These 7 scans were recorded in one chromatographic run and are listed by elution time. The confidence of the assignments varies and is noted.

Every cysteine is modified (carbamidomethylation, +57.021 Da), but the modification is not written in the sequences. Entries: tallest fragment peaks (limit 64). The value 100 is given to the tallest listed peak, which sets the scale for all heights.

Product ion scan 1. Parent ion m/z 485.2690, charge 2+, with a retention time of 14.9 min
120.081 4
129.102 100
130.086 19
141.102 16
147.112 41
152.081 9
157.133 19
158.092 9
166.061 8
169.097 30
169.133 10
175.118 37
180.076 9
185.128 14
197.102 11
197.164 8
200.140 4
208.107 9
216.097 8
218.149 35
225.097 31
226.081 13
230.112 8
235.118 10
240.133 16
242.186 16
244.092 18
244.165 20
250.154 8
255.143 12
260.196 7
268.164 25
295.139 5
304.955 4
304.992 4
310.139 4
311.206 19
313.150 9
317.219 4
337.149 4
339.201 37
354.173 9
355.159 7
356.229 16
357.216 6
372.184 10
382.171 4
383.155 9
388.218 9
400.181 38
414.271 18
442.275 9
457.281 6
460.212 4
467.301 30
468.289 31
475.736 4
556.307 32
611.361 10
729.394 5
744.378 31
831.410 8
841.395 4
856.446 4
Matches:
* IATQPTNPK - 75%
Peak labels:
* 129.102 = y1-H2O
* 130.086 = y1-NH3
* 147.112 = y1
* 157.133 = a2
* 185.128 = b2
* 244.165 = y2
* 268.164 = b3-H2O
* 556.307 = y5
* 856.446 = y8

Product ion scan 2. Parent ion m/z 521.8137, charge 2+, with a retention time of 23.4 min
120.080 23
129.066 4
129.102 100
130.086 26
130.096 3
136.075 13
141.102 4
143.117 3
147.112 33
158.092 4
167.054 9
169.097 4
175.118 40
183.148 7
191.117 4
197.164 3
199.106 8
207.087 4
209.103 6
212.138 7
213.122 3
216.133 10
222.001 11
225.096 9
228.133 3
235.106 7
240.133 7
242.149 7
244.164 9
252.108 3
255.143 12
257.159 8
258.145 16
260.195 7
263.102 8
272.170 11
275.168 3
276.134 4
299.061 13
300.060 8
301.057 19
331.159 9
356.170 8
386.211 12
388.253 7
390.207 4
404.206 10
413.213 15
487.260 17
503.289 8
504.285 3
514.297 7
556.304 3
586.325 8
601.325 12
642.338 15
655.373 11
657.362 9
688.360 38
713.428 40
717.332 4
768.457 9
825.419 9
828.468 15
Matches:
* KGQELVLQK - 65%
Peak labels:
* 129.102 = y1-H2O
* 130.086 = y1-NH3
* 147.112 = y1
* 169.097 = b2-NH3
* 244.164 = y4++
* 257.159 = y2-H2O
* 258.145 = y2-NH3
* 275.168 = y2
* 388.253 = y3
* 556.304 = b5
* 655.373 = b6
* 768.457 = b7
Likely co-fragmented peptide: SKDPLLSQR/2 at m/z 522.29, with y1 175.118, b2 216.133, b3 331.159, y3 390.207, y4 503.289, y6 713.428

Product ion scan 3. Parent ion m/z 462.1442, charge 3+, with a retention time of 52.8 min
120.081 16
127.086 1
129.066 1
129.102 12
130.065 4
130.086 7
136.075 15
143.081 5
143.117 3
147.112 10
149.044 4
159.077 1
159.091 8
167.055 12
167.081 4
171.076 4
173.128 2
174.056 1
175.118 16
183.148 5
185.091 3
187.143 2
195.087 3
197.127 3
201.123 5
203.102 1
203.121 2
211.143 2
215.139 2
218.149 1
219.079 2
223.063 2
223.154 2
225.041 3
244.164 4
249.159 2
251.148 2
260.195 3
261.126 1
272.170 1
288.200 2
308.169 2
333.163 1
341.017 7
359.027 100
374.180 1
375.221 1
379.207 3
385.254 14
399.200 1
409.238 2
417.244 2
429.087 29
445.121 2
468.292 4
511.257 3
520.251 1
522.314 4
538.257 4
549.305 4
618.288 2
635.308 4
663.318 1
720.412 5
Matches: not identified

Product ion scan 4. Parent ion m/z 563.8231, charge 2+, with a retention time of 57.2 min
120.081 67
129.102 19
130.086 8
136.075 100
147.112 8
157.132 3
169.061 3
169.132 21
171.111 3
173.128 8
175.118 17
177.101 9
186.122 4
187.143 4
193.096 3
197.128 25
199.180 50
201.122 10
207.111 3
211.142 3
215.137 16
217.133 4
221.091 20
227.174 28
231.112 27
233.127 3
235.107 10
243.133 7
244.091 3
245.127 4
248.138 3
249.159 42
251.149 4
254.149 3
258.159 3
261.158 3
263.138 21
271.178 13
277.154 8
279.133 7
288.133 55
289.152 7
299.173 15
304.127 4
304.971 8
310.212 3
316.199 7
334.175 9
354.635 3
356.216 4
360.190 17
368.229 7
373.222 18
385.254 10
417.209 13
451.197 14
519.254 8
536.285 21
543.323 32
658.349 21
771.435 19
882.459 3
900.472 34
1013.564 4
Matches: no peptide assigned

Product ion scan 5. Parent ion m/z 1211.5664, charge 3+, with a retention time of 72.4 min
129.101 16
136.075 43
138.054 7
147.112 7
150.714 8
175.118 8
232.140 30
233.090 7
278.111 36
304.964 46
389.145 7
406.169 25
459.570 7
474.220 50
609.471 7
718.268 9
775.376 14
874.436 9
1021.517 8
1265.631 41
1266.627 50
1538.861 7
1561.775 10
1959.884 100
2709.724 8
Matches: no reliable match

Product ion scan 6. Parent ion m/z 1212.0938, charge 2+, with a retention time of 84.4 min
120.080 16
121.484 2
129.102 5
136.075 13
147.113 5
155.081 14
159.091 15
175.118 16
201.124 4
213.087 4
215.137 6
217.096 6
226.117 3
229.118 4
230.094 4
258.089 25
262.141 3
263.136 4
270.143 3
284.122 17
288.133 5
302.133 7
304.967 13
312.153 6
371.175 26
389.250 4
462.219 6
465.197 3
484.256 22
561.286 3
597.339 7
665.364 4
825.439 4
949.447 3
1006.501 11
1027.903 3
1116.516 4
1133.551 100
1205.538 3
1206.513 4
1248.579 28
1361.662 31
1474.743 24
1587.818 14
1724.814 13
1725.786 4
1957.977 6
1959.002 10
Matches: unknown

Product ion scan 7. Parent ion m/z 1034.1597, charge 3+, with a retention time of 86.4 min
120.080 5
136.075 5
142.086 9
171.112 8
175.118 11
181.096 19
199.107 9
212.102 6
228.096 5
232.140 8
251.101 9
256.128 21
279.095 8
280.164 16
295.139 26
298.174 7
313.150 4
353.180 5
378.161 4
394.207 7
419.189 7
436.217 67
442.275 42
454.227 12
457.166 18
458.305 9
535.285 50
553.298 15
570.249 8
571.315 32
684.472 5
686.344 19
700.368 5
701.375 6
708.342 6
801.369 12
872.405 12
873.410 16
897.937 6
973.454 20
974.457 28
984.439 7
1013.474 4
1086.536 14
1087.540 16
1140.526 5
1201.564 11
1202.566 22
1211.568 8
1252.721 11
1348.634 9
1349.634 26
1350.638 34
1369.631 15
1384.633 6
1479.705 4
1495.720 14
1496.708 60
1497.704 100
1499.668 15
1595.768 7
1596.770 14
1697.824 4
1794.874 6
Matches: unassigned

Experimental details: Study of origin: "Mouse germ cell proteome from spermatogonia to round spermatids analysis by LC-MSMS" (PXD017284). The biological source of the sample is Mus musculus. The sample: material: male germ cells; fraction: fraction 2. The enzyme used for digestion was trypsin. Data were collected with HCD fragmentation on Q Exactive HF.